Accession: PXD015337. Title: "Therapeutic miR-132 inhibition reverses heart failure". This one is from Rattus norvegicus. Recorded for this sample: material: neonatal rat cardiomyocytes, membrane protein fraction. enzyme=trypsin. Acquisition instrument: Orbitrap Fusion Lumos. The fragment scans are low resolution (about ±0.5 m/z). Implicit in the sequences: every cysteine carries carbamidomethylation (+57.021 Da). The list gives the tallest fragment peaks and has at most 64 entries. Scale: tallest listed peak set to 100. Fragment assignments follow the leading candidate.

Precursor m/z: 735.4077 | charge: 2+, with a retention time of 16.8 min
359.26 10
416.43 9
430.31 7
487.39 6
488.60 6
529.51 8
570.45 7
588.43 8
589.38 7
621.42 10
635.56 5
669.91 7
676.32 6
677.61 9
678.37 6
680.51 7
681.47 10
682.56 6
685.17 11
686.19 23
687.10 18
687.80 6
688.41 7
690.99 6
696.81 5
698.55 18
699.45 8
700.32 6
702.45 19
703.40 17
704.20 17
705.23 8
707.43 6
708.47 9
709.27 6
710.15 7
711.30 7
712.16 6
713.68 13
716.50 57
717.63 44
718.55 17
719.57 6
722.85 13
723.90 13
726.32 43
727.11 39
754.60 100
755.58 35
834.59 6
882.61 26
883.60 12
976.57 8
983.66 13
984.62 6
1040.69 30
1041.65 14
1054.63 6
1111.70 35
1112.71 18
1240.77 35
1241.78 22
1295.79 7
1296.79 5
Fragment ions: y3 +QIR at 416.43; y4 +L at 529.51; y6 +PQ at 754.60; y7 +Q at 882.61; y8 +T at 983.66; y9 +G at 1040.69; y10 +A at 1111.70; y11 +E at 1240.77; y12++ +K at 685.17; b3 +TKE at 359.26; b4 +A at 430.31; b5 +G at 487.39; b6 +T at 588.43; b7 +Q at 716.50; b10 +PQL at 1054.63; b12 +QI at 1295.79; b6-H2O at 570.45; a7 at 688.41; precursor-H2O++ at 726.32; y6 13C at 755.58; y7 13C at 883.60; y8 13C at 984.62; y9 13C at 1041.65; y10 13C at 1112.71; y11 13C at 1241.78; b12 13C at 1296.79
Candidate: TKEAGTQPQLQIR, 99%
Mods: none | Formula: C62H108N20O21 | Calculated mass: 1468.7998 Da | Intensity explained: 56% | Backbone bonds with an ion: 10 of 12 | Protein match: Hypoxia up-regulated protein 1 (Hyou1, Q63617) | Protein positions: 250-262 | Order taken from the database: P8-Q9, Q11-I12